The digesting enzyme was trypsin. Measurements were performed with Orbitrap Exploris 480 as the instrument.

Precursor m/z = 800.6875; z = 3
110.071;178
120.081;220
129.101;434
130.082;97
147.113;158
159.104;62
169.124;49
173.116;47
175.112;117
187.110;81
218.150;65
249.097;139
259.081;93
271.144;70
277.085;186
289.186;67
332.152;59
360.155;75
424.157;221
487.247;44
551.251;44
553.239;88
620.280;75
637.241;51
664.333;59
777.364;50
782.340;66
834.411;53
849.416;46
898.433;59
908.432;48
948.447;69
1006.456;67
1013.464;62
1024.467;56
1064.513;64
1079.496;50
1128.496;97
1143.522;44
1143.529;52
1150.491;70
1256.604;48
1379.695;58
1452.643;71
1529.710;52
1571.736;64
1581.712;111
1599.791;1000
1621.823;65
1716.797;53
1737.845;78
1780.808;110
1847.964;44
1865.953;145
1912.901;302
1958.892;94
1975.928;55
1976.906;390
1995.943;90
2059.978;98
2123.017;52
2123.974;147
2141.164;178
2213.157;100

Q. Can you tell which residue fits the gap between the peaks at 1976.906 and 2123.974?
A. The spacing comes out at 147.068. That corresponds to phenylalanine (F), residue mass 147.068.

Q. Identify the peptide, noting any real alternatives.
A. M[Oxidation]EFPVNHGDTKDDSFIM[Oxidation]DAAK
Certainty: very high

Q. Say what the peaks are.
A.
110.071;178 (imm H)
120.081;220 (imm F)
129.101;434 (unknown)
130.082;97 (unknown)
147.113;158 (y1)
159.104;62 (unknown)
169.124;49 (unknown)
173.116;47 (unknown)
175.112;117 (unknown)
187.110;81 (unknown)
218.150;65 (y2)
249.097;139 (unknown)
259.081;93 (unknown)
271.144;70 (unknown)
277.085;186 (b2)
289.186;67 (y3)
332.152;59 (unknown)
360.155;75 (b3-CH4SO)
424.157;221 (b3)
487.247;44 (unknown)
551.251;44 (y5)
553.239;88 (unknown)
620.280;75 (b5)
637.241;51 (unknown)
664.333;59 (y6)
777.364;50 (unknown)
782.340;66 (unknown)
834.411;53 (unknown)
849.416;46 (unknown)
898.433;59 (y8)
908.432;48 (unknown)
948.447;69 (unknown)
1006.456;67 (unknown)
1013.464;62 (y9)
1024.467;56 (unknown)
1064.513;64 (unknown)
1079.496;50 (unknown)
1128.496;97 (y10)
1143.522;44 (unknown)
1143.529;52 (unknown)
1150.491;70 (unknown)
1256.604;48 (y11)
1379.695;58 (unknown)
1452.643;71 (unknown)
1529.710;52 (unknown)
1571.736;64 (unknown)
1581.712;111 (unknown)
1599.791;1000 (unknown)
1621.823;65 (unknown)
1716.797;53 (y16-CH4SO)
1737.845;78 (unknown)
1780.808;110 (y16)
1847.964;44 (unknown)
1865.953;145 (unknown)
1912.901;302 (y18-CH4SO)
1958.892;94 (y18-H2O)
1975.928;55 (unknown)
1976.906;390 (y18)
1995.943;90 (unknown)
2059.978;98 (y19-CH4SO)
2123.017;52 (unknown)
2123.974;147 (y19)
2141.164;178 (unknown)
2213.157;100 (unknown)

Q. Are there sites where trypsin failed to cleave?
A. Yes: after K11 (1 in all).

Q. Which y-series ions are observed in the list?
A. y1, y2, y3, y5, y6, y8, y9, y10, y11, y16, y18 and y19.